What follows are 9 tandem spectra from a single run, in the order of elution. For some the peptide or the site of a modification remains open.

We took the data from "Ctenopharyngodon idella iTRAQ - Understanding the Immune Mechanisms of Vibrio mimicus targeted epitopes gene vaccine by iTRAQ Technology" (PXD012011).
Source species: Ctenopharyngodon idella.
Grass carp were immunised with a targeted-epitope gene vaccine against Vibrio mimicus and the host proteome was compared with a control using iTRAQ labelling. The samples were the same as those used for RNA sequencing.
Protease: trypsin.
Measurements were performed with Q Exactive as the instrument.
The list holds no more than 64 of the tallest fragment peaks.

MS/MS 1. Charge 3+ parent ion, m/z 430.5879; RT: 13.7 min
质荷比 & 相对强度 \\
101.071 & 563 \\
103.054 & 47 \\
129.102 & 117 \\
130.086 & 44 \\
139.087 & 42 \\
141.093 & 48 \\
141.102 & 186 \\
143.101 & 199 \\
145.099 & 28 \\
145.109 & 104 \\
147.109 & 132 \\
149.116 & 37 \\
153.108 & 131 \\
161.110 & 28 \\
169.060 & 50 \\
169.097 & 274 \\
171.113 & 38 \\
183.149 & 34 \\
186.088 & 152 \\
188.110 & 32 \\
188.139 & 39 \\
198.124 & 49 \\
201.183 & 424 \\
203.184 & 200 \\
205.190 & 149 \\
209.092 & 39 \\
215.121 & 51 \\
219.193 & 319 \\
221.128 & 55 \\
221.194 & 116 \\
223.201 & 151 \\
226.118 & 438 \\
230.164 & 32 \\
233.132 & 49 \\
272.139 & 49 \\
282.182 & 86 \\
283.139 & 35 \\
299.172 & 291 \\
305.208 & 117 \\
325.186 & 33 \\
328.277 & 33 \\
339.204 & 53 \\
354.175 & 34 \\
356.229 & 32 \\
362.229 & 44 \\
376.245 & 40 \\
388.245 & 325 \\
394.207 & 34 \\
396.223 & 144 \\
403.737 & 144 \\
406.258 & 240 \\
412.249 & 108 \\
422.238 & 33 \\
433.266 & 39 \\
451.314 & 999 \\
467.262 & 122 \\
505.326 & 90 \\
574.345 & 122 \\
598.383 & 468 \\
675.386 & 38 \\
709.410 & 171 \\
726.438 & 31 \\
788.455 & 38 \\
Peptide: IGQPAPQFK(itraq8), 0.99
PTMs: an iTRAQ 8-plex tag on K9 | Error: -2.1 ppm | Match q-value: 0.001 | Order not shown by the fragments: I1-G2
Peak assignments:
| m/z | ion |
|---|---|
| 101.071 | immonium Q |
| 171.113 | b2 |
| 283.139 | internal GQP |
| 299.172 | b3 |
| 305.208 | whole tag |
| 354.175 | internal GQPA |
| 394.207 | internal QPAP |
| 396.223 | b4 |
| 403.737 | y4-NH3 2+ |
| 412.249 | y4 2+ |
| 451.314 | y1 |
| 467.262 | b5 |
| 598.383 | y2 |
| 709.410 | y3-NH3 |
| 726.438 | y3 |

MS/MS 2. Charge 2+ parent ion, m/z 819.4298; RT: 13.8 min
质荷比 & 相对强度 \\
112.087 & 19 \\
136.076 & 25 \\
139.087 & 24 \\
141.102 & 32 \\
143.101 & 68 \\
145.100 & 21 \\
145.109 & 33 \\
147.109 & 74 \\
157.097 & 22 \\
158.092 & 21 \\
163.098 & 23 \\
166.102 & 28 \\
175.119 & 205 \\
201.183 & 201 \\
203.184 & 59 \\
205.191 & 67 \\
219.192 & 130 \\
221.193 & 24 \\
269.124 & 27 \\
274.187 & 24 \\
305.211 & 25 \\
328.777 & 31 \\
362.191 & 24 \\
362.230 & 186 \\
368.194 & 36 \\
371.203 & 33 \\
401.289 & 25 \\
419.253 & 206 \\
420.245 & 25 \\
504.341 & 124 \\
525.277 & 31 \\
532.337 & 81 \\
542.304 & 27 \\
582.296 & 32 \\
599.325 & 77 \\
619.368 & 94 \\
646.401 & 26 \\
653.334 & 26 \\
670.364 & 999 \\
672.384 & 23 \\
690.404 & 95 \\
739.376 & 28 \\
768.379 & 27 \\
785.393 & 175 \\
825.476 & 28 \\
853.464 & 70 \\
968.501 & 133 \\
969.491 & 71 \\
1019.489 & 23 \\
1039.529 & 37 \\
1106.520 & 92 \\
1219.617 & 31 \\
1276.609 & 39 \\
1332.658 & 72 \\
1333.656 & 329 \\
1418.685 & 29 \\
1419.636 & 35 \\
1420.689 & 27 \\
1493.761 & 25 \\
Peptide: (itraq8)-GGISAYN(deam)AGPGNVR, 0.99
PTMs: an iTRAQ 8-plex tag on the N-terminus and deamidation on N7 | Error: -1.6 ppm | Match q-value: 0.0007 | Order not shown by the fragments: P10-N12
Peak assignments:
| m/z | ion |
|---|---|
| 112.087 | immonium R-NH3 |
| 136.076 | immonium Y |
| 158.092 | y1-NH3 |
| 175.119 | y1 |
| 269.124 | internal PGN |
| 274.187 | y2 |
| 305.211 | whole tag |
| 362.230 | b1 |
| 368.194 | internal PGNV |
| 371.203 | y3-NH3 |
| 419.253 | b2 |
| 504.341 | a3 |
| 525.277 | y5-NH3 |
| 532.337 | b3 |
| 542.304 | y5 |
| 582.296 | y6-NH3 |
| 599.325 | y6 |
| 619.368 | b4 |
| 653.334 | y7-NH3 |
| 670.364 | y7 |
| 690.404 | b5 |
| 785.393 | y8 |
| 825.476 | a6 |
| 853.464 | b6 |
| 968.501 | b7 |
| 1019.489 | y10 |
| 1039.529 | b8 |
| 1106.520 | y11 |
| 1219.617 | y12 |
| 1276.609 | y13 |

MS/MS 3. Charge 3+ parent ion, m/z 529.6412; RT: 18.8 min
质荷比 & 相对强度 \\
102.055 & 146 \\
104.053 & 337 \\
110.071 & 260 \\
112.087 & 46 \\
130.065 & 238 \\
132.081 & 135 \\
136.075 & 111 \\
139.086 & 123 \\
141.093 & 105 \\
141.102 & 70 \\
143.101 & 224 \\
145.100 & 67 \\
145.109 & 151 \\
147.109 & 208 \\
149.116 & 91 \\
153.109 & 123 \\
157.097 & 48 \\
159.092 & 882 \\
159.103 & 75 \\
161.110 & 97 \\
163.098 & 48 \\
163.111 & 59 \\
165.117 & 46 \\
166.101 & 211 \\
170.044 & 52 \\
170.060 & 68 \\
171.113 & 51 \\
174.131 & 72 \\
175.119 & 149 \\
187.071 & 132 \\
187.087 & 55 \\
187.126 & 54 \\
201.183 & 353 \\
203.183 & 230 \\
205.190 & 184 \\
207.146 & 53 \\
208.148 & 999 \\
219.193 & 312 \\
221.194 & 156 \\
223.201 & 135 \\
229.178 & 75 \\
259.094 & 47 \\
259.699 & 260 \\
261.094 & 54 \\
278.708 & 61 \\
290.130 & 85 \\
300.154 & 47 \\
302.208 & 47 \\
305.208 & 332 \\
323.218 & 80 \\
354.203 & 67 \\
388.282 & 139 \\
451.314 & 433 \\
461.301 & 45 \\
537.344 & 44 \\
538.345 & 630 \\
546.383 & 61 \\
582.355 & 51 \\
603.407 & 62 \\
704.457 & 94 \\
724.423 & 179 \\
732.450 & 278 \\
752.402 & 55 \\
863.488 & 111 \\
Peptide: K(itraq8)LGEMWSK(itraq8), 0.70; else (itraq8)-KLGEMWSK(itraq8), 0.10; else other, 0.20
Peak assignments (top candidate):
| m/z | ion |
|---|---|
| 102.055 | immonium E |
| 104.053 | immonium M |
| 159.092 | immonium W |
| 300.154 | internal LGE |
| 302.208 | b3 2+ |
| 305.208 | whole tag |
| 354.203 | y3-NH3 2+ |
| 451.314 | y1 |
| 538.345 | y2 |
| 546.383 | b2 |
| 603.407 | b3 |
| 704.457 | a4 |
| 724.423 | y3 |
| 732.450 | b4 |
| 863.488 | b5 |

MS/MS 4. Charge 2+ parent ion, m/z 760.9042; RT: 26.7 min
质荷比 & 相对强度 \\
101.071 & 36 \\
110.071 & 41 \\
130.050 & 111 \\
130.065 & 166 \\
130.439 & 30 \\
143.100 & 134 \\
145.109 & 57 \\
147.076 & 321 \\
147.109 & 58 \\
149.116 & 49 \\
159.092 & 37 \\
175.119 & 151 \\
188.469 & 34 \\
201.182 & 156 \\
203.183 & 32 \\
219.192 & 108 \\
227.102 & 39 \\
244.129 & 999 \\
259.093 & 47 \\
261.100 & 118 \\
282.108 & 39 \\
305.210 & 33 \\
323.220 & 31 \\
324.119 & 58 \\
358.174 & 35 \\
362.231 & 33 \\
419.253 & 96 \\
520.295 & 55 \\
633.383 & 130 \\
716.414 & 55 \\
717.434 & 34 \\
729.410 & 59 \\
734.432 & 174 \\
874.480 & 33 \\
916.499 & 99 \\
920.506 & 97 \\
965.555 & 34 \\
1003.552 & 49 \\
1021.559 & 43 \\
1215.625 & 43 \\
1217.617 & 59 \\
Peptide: (itraq8)-NTLTWTAANPQ, 0.99
PTMs: an iTRAQ 8-plex tag on the N-terminus | Error: +0.1 ppm | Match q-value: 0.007 | Order not shown by the fragments: none
Peak assignments:
| m/z | ion |
|---|---|
| 101.071 | immonium Q |
| 130.050 | y1-NH3 |
| 147.076 | y1 |
| 159.092 | immonium W |
| 227.102 | y2-NH3 |
| 244.129 | y2 |
| 305.210 | whole tag |
| 358.174 | y3 |
| 419.253 | b1 |
| 520.295 | b2 |
| 633.383 | b3 |
| 716.414 | b4-H2O |
| 734.432 | b4 |
| 920.506 | b5 |
| 1003.552 | b6-H2O |
| 1021.559 | b6 |

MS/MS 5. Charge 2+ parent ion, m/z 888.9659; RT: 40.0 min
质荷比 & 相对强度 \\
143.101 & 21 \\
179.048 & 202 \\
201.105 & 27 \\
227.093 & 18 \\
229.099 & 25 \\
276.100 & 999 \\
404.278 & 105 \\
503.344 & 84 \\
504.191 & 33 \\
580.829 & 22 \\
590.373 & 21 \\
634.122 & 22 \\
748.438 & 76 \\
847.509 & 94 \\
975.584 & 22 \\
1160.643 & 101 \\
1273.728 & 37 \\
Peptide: (itraq8)-VVSTGVQQGIPMPC(cam), 0.99
PTMs: an iTRAQ 8-plex tag on the N-terminus and carbamidomethylation on C14 | Error: -2.5 ppm | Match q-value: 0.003 | Order not shown by the fragments: T4-G5, Q8-G9, P11-M12
Peak assignments:
| m/z | ion |
|---|---|
| 179.048 | y1 |
| 201.105 | internal PM-CO |
| 229.099 | internal PM |
| 276.100 | y2 |
| 404.278 | b1 |
| 503.344 | b2 |
| 504.191 | y4 |
| 590.373 | b3 |
| 748.438 | b5 |
| 847.509 | b6 |
| 975.584 | b7 |
| 1160.643 | b9 |
| 1273.728 | b10 |

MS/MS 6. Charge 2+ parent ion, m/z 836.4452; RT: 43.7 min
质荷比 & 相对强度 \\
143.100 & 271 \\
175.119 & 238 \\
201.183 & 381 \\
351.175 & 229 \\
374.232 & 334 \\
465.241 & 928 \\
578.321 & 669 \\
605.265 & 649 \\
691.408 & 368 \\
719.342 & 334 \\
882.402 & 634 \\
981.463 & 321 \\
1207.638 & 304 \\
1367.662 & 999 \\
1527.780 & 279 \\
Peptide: (itraq8)-C(cam)LIVYPW(diox)TQR, 0.85; else other, 0.15
PTMs: an iTRAQ 8-plex tag on the N-terminus, carbamidomethylation on C1 and dioxidation on W7 | Error: +0.1 ppm | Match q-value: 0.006 | Order not shown by the fragments: P6-Q9
Peak assignments:
| m/z | ion |
|---|---|
| 175.119 | y1 |
| 351.175 | y5-H2O 2+ |
| 465.241 | b1 |
| 578.321 | b2 |
| 605.265 | y4-NH3 |
| 691.408 | b3 |
| 719.342 | y5 |
| 882.402 | y6 |
| 981.463 | y7 |
| 1207.638 | y9 |

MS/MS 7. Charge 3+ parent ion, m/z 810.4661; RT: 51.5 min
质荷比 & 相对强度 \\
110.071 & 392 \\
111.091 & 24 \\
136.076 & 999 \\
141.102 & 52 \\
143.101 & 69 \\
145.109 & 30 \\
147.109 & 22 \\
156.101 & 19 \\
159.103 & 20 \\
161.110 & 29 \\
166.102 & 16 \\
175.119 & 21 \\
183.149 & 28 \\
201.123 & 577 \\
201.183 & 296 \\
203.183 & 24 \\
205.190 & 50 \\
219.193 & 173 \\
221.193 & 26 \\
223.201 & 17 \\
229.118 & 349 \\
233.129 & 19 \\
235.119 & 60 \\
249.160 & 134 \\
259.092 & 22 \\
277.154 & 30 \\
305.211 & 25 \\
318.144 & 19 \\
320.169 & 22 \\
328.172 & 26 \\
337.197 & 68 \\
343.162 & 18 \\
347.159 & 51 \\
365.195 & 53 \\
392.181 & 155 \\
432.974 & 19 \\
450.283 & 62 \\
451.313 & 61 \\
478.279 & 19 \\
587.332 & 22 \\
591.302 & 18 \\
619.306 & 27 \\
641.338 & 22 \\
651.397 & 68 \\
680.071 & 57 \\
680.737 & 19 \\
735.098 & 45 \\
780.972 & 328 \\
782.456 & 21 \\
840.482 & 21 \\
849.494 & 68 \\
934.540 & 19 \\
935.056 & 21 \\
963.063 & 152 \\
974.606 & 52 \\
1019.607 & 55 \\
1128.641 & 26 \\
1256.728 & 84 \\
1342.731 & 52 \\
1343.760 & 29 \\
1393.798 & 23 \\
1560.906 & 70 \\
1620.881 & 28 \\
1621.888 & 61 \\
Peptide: DIYLGGLHPYGLRPIIAEK(itraq8), 0.99
PTMs: an iTRAQ 8-plex tag on K19 | Error: -0.8 ppm | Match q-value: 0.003 | Order not shown by the fragments: D1-I2, P9-R13, P14-I16, A17-E18
Peak assignments:
| m/z | ion |
|---|---|
| 110.071 | immonium H |
| 136.076 | immonium Y |
| 201.123 | a2 |
| 229.118 | b2 |
| 235.119 | internal HP |
| 249.160 | internal IY-CO |
| 277.154 | internal IY |
| 305.211 | whole tag |
| 318.144 | internal PYG |
| 392.181 | b3 |
| 451.313 | y1 |
| 587.332 | internal PYGLR |
| 619.306 | b6 |
| 641.338 | b12-H2O 2+ |
| 651.397 | y3 |
| 680.071 | y16 3+ |
| 780.972 | y11 2+ |
| 849.494 | y12 2+ |
| 934.540 | y14 2+ |
| 963.063 | y15 2+ |
| 974.606 | y6 |
| 1019.607 | y16 2+ |

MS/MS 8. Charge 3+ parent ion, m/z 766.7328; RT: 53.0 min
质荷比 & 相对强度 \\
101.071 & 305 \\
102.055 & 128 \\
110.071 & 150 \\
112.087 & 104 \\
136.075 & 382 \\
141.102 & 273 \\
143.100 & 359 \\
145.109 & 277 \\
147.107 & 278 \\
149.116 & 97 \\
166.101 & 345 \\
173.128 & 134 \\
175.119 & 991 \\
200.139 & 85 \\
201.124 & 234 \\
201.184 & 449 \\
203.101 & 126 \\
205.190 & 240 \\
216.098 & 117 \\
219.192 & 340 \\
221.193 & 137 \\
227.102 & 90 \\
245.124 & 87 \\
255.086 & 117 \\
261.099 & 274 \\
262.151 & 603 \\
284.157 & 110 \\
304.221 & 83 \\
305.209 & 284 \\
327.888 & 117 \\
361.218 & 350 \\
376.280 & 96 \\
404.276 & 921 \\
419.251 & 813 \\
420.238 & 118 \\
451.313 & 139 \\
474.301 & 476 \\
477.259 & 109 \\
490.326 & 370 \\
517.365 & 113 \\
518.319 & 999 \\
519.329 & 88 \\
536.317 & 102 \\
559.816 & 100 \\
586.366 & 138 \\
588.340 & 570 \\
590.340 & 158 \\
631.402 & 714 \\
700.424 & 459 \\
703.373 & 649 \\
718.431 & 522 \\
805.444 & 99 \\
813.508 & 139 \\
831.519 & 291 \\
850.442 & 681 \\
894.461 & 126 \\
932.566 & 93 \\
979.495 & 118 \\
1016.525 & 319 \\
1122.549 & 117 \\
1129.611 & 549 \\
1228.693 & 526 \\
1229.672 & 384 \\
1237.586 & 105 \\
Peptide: (itraq8)-NVLSLTEDGSQFN(deam)NLVSR, 0.80; else (itraq8)-NVLSLTEDGSQFNN(deam)LVSR, 0.15
Peak assignments (top candidate):
| m/z | ion |
|---|---|
| 101.071 | immonium Q |
| 102.055 | immonium E |
| 112.087 | immonium R-NH3 |
| 173.128 | internal LS-CO |
| 175.119 | y1 |
| 201.124 | internal LS |
| 216.098 | internal SQ |
| 245.124 | y2-NH3 |
| 262.151 | y2 |
| 305.209 | whole tag |
| 361.218 | y3 |
| 419.251 | b1 |
| 474.301 | y4 |
| 490.326 | a2 |
| 518.319 | b2 |
| 588.340 | y5 |
| 631.402 | b3 |
| 700.424 | b4-H2O |
| 703.373 | y6 |
| 718.431 | b4 |
| 813.508 | b5-H2O |
| 831.519 | b5 |
| 850.442 | y7 |
| 932.566 | b6 |
| 1122.549 | y10 |
| 1237.586 | y11 |

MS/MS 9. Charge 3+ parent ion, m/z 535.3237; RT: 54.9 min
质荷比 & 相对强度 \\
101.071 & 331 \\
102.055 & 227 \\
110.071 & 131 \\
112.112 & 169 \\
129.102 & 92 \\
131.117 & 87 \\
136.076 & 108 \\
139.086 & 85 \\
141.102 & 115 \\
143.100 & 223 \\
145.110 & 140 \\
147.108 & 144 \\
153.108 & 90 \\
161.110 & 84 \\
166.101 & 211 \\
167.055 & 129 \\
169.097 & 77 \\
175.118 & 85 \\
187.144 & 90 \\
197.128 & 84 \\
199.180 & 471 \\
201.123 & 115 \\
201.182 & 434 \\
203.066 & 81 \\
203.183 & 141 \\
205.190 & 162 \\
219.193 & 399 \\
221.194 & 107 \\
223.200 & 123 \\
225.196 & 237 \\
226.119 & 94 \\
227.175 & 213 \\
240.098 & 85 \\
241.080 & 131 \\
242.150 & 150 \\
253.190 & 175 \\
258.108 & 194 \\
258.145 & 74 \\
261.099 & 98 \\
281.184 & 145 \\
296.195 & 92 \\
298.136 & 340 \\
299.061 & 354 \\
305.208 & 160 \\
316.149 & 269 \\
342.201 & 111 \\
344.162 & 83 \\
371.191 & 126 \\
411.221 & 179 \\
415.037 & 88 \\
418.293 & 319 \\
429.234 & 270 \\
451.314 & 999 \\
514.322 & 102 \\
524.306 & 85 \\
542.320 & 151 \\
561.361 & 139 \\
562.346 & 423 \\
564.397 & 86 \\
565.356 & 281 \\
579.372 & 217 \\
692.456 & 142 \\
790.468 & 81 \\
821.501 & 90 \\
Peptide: LLDSLIQELQK(itraq8), 0.99
PTMs: an iTRAQ 8-plex tag on K11 | Error: -0.4 ppm | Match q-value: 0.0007 | Order not shown by the fragments: I6-Q7
Peak assignments:
| m/z | ion |
|---|---|
| 101.071 | immonium Q |
| 102.055 | immonium E |
| 199.180 | a2 |
| 227.175 | b2 |
| 298.136 | internal LDS-H2O |
| 316.149 | internal LDS |
| 342.201 | b3 |
| 371.191 | internal IQE |
| 411.221 | b4-H2O |
| 429.234 | b4 |
| 451.314 | y1 |
| 514.322 | a5 |
| 524.306 | b5-H2O |
| 542.320 | b5 |
| 561.361 | y2-H2O |
| 562.346 | y2-NH3 |
| 579.372 | y2 |
| 692.456 | y3 |
| 821.501 | y4 |